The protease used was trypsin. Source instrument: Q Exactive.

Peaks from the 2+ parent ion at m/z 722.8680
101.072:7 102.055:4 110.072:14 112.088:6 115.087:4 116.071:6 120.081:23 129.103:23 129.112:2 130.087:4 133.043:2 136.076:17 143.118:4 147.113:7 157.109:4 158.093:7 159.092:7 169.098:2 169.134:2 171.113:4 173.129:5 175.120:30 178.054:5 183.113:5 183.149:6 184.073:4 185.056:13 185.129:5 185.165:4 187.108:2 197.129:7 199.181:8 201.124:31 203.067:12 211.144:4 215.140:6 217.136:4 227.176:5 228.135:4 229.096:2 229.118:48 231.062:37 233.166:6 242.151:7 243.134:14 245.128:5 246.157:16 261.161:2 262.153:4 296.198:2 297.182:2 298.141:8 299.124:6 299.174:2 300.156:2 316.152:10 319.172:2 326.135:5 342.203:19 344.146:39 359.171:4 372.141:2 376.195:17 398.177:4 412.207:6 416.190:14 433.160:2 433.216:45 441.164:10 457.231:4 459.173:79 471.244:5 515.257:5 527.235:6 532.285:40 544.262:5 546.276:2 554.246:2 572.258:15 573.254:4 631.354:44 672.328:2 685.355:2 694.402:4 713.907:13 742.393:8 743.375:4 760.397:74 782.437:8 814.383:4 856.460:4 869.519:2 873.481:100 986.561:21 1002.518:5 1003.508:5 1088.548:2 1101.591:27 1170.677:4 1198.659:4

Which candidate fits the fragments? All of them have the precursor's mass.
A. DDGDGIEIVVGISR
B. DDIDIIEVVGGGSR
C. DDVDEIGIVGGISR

B, sequence DDIDIIEVVGGGSR.

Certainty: 0.99
Fragment assignments: 102.055 [E immonium]; 112.088 [R-NH3 immonium]; 157.109 [y1-H2O]; 158.093 [y1-NH3]; 175.120 [y1]; 199.181 [int. II-CO]; 201.124 [int. DI-CO]; 203.067 [a2]; 215.140 [int. IE-CO]; 227.176 [int. II]; 229.118 [int. DI]; 231.062 [b2]; 243.134 [int. IE]; 245.128 [y2-NH3]; 262.153 [y2]; 316.152 [a3]; 319.172 [y3]; 326.135 [b3-H2O]; 342.203 [int. IDI]; 344.146 [b3]; 359.171 [y4-NH3]; 376.195 [y4]; 416.190 [y5-NH3]; 433.216 [y5]; 441.164 [b4-H2O]; 457.231 [int. DIDI]; 459.173 [b4]; 471.244 [int. DIIE]; 515.257 [y6-NH3]; 532.285 [y6]; 544.262 [a5]; 554.246 [b5-H2O]; 572.258 [b5]; 631.354 [y7]; 742.393 [y8-H2O]; 743.375 [y8-NH3]; 760.397 [y8]; 814.383 [b7]; 856.460 [y9-NH3]; 873.481 [y9]; 986.561 [y10]; 1101.591 [y11]